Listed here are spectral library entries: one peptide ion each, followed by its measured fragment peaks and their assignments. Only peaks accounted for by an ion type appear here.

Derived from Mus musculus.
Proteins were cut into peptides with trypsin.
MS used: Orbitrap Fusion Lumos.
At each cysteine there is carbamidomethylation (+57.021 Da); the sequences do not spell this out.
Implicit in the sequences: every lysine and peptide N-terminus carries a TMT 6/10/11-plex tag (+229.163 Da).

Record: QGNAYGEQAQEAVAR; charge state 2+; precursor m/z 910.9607
136.076 183 imm Y
158.093 288 y1-NH3
175.119 999 y1
187.071 134 internal-GE
229.129 169 y2-NH3
230.170 909 intact tag
330.234 155 a1
358.229 556 b1
415.249 121 b2
416.261 378 y4
529.293 503 b3
572.335 160 a4
600.330 458 b4
735.400 167 a5
763.392 408 b5
820.414 207 b6
872.457 159 y8
949.457 172 b7
1058.517 222 y10
1077.516 180 b8
1221.580 141 y11
1463.685 288 y14
Match confidence: secure

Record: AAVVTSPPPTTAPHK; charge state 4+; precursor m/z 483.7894
157.098 87 internal-SP-CO
167.118 44 internal-PP-CO
171.113 37 internal-AV
185.092 58 internal-SP
195.113 52 internal-PP
199.108 40 internal-PT
230.171 581 intact tag
235.119 37 internal-PH
257.171 108 y2²⁺
273.213 43 a1
282.146 86 internal-SPP
296.161 38 internal-PPT
300.156 41 internal-PTT
301.208 118 b1
305.698 203 y3²⁺
327.530 46 y7³⁺
341.217 37 y4²⁺
344.250 69 a2
359.881 97 y8³⁺
371.194 42 internal-PTTA
372.245 536 b2
376.277 624 y1
397.209 38 internal-PPTT
442.264 52 y6²⁺
443.319 147 a3
468.247 71 internal-PPTTA
471.314 999 b3
490.791 246 y7²⁺
513.336 198 y2
539.318 463 y8²⁺
570.383 377 b4
587.844 65 y9²⁺
610.389 702 y3
653.420 182 b5-H2O
671.431 109 b5
681.426 93 y4
740.452 77 b6-H2O
758.463 38 b6
782.474 70 y5
883.522 67 y6
980.574 123 y7
1077.627 61 y8
Match confidence: secure

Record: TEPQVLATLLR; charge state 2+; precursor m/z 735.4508
158.093 62 y1-NH3
175.119 404 y1
230.171 999 intact tag
271.177 61 y2-NH3
303.224 80 a1
325.188 99 internal-PQV
331.219 136 b1
432.267 133 a2
438.272 45 internal-PQVL
460.261 239 b2
685.373 223 b4
784.442 179 b5
897.527 50 b6
968.563 48 b7
1010.637 337 y9
1139.679 60 y10
Match confidence: secure

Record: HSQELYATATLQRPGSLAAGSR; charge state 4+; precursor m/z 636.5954
136.076 909 imm Y
145.097 123 internal-AT-CO
155.082 82 internal-PG
158.093 111 y1-NH3
173.092 137 internal-AT
175.119 315 y1
187.144 78 internal-TL-CO
207.113 81 internal-YA-CO
215.139 111 internal-TL
230.170 288 intact tag
235.108 66 internal-YA
282.659 264 b3-H2O²⁺
291.664 422 b3²⁺
302.146 80 y3-NH3
339.235 69 a1
347.672 92 b4-NH3²⁺
356.185 999 b4²⁺
367.230 398 b1
412.727 343 b5²⁺
436.251 109 b2-H2O
454.262 266 b2
461.247 79 y5
550.301 137 y11²⁺
554.325 98 a3
582.321 347 b3
606.845 104 y12²⁺
657.369 312 y13²⁺
657.870 357 y13²⁺ isotope
683.368 282 a4
692.887 267 y14²⁺
711.363 934 b4
718.383 69 y8
734.405 72 y15-H2O²⁺
743.411 385 y15²⁺
743.912 513 y15²⁺ isotope
769.924 83 y16-H2O²⁺
770.425 148 y16-H2O²⁺ isotope
778.930 584 y16²⁺
796.451 130 a5
815.438 786 y9
824.447 479 b5
851.458 94 y17-H2O²⁺
851.957 137 y17-H2O²⁺ isotope
860.461 280 y17²⁺
860.963 358 y17²⁺ isotope
954.513 131 y10-NH3
987.511 106 b6
1082.570 92 y11-NH3
Match confidence: secure